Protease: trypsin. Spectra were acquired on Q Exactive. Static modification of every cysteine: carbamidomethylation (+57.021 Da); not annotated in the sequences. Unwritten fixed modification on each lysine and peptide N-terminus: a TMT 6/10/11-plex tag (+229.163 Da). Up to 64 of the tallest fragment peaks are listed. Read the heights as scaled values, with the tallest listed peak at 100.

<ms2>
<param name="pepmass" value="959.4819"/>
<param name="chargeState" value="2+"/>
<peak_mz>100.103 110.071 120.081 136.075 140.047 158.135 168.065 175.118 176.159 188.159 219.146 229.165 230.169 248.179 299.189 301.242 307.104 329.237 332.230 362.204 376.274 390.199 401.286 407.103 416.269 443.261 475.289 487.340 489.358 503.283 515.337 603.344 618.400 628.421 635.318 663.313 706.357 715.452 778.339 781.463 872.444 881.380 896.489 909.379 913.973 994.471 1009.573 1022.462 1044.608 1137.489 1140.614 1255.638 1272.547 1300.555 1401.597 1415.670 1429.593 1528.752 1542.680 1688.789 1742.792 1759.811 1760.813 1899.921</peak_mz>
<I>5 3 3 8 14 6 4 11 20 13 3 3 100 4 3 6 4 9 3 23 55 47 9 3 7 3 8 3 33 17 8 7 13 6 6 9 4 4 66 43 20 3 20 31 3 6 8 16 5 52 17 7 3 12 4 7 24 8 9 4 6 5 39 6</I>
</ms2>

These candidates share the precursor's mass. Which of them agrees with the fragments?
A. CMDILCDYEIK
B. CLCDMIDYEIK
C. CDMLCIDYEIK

Option B: CLCDMIDYEIK.

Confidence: near certain, 99%
Matched peaks: y1 +K (376.274) | y2 +I (489.358) | y3 +E (618.400) | y4 +Y (781.463) | y5 +D (896.489) | y6 +I (1009.573) | y7 +M (1140.614) | y8 +D (1255.638) | y9 +C (1415.670) | y10 +L (1528.752) | b1 +C (390.199) | b2 +L (503.283) | b3 +C (663.313) | b4 +D (778.339) | b5 +M (909.379) | b6 +I (1022.462) | b7 +D (1137.489) | b8 +Y (1300.555) | b9 +E (1429.593) | b10 +I (1542.680) | a1 (362.204) | a2 (475.289) | a3 (635.318) | a5 (881.380) | a6 (994.471) | a9 (1401.597) | CDM internal (407.103) | immonium Y (136.075) | intact tag (230.169)